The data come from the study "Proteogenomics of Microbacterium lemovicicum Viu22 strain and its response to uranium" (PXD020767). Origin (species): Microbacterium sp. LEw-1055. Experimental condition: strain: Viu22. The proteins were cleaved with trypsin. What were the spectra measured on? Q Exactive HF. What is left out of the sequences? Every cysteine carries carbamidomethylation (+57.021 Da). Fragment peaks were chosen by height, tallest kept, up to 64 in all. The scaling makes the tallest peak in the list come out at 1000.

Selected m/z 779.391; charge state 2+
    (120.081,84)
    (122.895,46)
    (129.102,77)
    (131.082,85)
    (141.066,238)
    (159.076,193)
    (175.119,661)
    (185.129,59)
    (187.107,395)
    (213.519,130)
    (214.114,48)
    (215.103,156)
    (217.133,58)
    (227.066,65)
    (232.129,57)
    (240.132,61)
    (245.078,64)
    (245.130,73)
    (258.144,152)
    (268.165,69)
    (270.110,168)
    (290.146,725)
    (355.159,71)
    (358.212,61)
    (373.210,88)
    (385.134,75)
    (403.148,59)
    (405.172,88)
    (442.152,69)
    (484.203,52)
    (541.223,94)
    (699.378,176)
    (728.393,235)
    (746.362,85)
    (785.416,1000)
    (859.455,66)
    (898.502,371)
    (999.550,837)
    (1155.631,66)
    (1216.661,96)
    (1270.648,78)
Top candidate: GTEDGVTIGPLIDDR
Confidence in the match: secure
Modified residues: none
Elemental formula: C65H108N18O26
Calculated mass: 1556.7682 Da
Measured neutral mass: 1556.767 Da
Peak assignments: y_1 +R 175.119, y_2 +D 290.146, y_3 +D 405.172, y_6 +PLI 728.393, y_7 +G 785.416, y_8 +I 898.502, y_9 +T 999.550, y_11 +GV 1155.631, y_12 +D 1270.648, b_2 +GT 159.076, b_4 +ED 403.148, b_2-H2O 141.066, b_3-H2O 270.110, b_4-H2O 385.134, b_5-H2O 442.152, b_6-H2O 541.223, a_2 131.082, int ED-H2O 227.066, int GVT-H2O 240.132, int ED 245.078, int GVT 258.144, int IGP 268.165